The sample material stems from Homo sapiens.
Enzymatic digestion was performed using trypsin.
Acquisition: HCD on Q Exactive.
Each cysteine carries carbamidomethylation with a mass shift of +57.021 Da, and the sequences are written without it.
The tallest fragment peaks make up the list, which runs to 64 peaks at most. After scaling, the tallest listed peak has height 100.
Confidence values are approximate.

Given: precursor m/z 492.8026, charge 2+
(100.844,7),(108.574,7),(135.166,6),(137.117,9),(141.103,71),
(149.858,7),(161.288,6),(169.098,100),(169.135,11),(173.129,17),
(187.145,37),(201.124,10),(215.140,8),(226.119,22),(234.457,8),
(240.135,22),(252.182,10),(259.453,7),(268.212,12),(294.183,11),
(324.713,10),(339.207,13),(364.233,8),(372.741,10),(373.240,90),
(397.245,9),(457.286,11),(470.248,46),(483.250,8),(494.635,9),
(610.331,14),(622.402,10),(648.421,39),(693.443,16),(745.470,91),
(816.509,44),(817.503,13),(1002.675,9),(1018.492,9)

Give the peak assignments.
137.117 -> y1-18 | 141.103 -> a2 | 169.098 -> b2 | 173.129 -> internal LS-28 | 201.124 -> internal LS | 240.135 -> b3 | 252.182 -> y2 | 294.183 -> internal PPV | 324.713 -> y6^2 | 364.233 -> y7-18^2 | 373.240 -> y7^2 | 397.245 -> internal PVLS | 457.286 -> y9^2 | 648.421 -> y6 | 745.470 -> y7 | 816.509 -> y8

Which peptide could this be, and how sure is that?
APAPPVLSPK[+8.0142] [confident, 99%]

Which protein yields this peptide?
EH domain-binding protein 1 (EHBP1, Q8NDI1), residues 401 to 410.

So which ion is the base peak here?
m/z 169.098 is due to b2, that is, the first 2 residues (AP), charge 1+.

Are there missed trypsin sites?
There are none.